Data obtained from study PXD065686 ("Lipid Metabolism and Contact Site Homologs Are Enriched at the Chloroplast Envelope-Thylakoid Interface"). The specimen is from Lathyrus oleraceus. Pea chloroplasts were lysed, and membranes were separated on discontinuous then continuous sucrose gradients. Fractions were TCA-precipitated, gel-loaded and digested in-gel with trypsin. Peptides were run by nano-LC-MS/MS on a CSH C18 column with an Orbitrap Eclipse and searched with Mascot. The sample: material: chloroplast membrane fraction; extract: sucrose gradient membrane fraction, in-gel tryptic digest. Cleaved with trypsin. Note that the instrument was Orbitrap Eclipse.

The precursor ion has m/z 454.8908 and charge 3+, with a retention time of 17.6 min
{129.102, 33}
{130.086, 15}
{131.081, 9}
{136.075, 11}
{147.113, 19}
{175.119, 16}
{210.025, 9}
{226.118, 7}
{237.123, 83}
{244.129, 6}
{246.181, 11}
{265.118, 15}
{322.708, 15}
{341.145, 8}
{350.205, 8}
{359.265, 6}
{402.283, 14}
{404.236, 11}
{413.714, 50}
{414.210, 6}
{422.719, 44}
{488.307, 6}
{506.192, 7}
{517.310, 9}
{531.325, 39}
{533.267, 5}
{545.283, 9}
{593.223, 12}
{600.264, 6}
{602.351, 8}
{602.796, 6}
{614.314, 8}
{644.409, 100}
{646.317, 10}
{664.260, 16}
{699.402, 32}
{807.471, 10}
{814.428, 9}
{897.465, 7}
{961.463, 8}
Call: ASDKM[Oxidation]DPNELVK
Probability correct: 99%
Formula: C56H95N15O22S
Monoisotopic mass: 1361.6497 Da
Bond coverage: 11 of 11
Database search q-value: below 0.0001
Protein: Phospho-2-dehydro-3-deoxyheptonate aldolase (KIW84_015708, A0A9D5BRX0)
Location: 337-348
Species: Pisum sativum
Neutral mass: 1361.651 Da
Matched peaks:
{129.102, 33} <y1-H2O>
{130.086, 15} <y1-NH3>
{131.081, 9} <a2>
{136.075, 11} <?>
{147.113, 19} <y1>
{175.119, 16} <?>
{210.025, 9} <?>
{226.118, 7} <?>
{237.123, 83} <?>
{244.129, 6} <?>
{246.181, 11} <y2>
{265.118, 15} <?>
{322.708, 15} <?>
{341.145, 8} <int. PNE>
{350.205, 8} <y6^2+>
{359.265, 6} <y3>
{402.283, 14} <?>
{404.236, 11} <?>
{413.714, 50} <?>
{414.210, 6} <?>
{422.719, 44} <?>
{488.307, 6} <y4>
{506.192, 7} <int. DKM[Oxidation]D>
{517.310, 9} <?>
{531.325, 39} <?>
{533.267, 5} <?>
{545.283, 9} <y9^2+>
{593.223, 12} <?>
{600.264, 6} <b11-NH3^2+>
{602.351, 8} <y5>
{602.796, 6} <y10^2+>
{614.314, 8} <y11-CH4SO^2+>
{644.409, 100} <?>
{646.317, 10} <y11^2+>
{664.260, 16} <b6>
{699.402, 32} <y6>
{807.471, 10} <?>
{814.428, 9} <y7>
{897.465, 7} <y8-CH4SO>
{961.463, 8} <y8>